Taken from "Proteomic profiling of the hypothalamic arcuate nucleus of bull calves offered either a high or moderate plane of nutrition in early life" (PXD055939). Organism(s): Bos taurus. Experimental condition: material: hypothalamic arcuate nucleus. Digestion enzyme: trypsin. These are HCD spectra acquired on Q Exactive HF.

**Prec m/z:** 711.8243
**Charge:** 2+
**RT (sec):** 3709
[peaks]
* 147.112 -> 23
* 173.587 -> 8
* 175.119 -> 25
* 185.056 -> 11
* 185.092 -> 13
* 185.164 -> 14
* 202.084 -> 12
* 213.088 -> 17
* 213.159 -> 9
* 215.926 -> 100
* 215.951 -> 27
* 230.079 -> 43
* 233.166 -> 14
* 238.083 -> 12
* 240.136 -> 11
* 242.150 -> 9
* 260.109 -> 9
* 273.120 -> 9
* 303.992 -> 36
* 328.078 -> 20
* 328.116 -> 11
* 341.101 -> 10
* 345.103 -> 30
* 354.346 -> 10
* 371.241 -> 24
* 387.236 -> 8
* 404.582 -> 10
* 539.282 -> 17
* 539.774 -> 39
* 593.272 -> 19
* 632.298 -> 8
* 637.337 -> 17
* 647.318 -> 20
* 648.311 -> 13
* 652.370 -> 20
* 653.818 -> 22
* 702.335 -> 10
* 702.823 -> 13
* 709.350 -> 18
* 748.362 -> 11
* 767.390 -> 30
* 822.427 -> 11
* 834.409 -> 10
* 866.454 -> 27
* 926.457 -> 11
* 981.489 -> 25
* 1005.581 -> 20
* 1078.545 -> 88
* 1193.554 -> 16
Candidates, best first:
1. DNDPDVDLFSGTK | very strong, 99%
Mods: none; Chemical formula: C60H91N15O25; Error: +2.1 ppm; Matched intensity: 45%; Backbone bonds with an ion: 8 of 12; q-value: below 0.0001; Protein match: WASH complex subunit 2A (WASHC2A, F1MTG3); Position in protein: 851-863; Precursor neutral mass: 1421.634 Da
Peak assignments:
147.112: y1
185.092: int DP-28
202.084: a2
213.088: int DP
230.079: b2
328.078: b3-17
328.116: int DPD
345.103: b3
539.282: y5
539.774: y10^2
652.370: y6
702.823: parent-18^2
767.390: y7
866.454: y8
981.489: y9
1078.545: y10
1193.554: y11